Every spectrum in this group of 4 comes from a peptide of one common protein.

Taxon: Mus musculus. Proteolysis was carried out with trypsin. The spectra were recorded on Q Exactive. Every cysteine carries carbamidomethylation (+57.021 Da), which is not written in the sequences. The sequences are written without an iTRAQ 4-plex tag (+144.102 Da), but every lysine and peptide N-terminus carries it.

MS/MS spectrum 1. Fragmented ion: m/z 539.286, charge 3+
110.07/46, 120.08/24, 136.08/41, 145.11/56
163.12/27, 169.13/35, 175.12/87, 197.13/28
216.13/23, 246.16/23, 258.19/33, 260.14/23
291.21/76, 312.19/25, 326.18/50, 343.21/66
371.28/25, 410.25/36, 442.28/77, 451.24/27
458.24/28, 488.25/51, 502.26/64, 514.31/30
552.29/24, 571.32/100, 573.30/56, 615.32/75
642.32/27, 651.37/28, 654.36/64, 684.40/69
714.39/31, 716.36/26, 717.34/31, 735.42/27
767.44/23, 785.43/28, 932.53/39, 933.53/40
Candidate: DLEASGSQLEVPAR, 0.99
What each peak is:
145.11 whole tag
175.12 y1
246.16 y2
260.14 b1
326.18 y3-NH3
343.21 y3
442.28 y4
502.26 b3
571.32 y5
573.30 b4
642.32 b5-H2O
684.40 y6

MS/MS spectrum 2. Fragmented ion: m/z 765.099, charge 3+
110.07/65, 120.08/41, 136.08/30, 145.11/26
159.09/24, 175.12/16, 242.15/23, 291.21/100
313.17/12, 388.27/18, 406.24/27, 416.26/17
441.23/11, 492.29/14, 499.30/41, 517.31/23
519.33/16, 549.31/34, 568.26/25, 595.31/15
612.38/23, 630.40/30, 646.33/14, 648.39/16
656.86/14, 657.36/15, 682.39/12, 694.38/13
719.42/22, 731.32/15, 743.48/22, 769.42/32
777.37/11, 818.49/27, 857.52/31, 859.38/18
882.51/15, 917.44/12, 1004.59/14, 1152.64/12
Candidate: GTLTILNFHGNVISYIDK, 0.99
What each peak is:
110.07 imm(H)
120.08 imm(F)
136.08 imm(Y)
145.11 whole tag
291.21 y1
388.27 a3
406.24 y2
416.26 b3
499.30 b4-H2O
517.31 b4
519.33 y3
612.38 b5-H2O
630.40 b5
656.86 b11^2+
657.36 b11^2+ isotope
682.39 y4
743.48 b6
769.42 y5
857.52 b7
882.51 y6
1004.59 b8
1152.64 y9

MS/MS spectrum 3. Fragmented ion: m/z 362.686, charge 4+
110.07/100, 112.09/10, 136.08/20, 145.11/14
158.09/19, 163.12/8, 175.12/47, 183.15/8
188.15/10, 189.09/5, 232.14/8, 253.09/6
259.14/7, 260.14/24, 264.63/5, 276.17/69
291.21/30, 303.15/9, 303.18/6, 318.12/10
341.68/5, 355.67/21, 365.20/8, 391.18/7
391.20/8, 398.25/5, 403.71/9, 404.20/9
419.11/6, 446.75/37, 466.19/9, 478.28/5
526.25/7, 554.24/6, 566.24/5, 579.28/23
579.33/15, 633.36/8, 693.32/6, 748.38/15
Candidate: DMYRPLHDTR, 0.99
What each peak is:
110.07 imm(H)
112.09 imm(R-NH3)
136.08 imm(Y)
145.11 whole tag
158.09 y1-NH3
175.12 y1
232.14 a1
253.09 int(HD)
259.14 y2-NH3
260.14 b1
264.63 y4^2+
276.17 y2
355.67 b4^2+
391.18 b2
391.20 y3
404.20 b5^2+
526.25 a3
554.24 b3
693.32 b4-NH3

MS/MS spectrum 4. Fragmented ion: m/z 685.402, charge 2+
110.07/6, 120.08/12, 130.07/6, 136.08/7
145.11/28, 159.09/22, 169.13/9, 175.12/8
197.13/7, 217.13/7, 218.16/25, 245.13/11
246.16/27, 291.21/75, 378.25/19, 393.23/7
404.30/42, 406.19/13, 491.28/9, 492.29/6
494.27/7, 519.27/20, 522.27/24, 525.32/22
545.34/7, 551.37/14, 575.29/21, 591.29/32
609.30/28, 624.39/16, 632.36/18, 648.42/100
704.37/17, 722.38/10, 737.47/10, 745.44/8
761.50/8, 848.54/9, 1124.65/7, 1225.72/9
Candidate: TFESLPFLK, 0.99
What each peak is:
120.08 imm(F)
145.11 whole tag
217.13 int(PF-CO)
218.16 a1
245.13 int(PF)
246.16 b1
291.21 y1
393.23 b2
404.30 y2
494.27 a3
522.27 b3
551.37 y3
591.29 b4-H2O
609.30 b4
648.42 y4
704.37 b5-H2O
722.38 b5
761.50 y5
848.54 y6
1124.65 y8

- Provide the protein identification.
  Leucine rich repeat containing 37A (Lrrc37a, B1AWG4).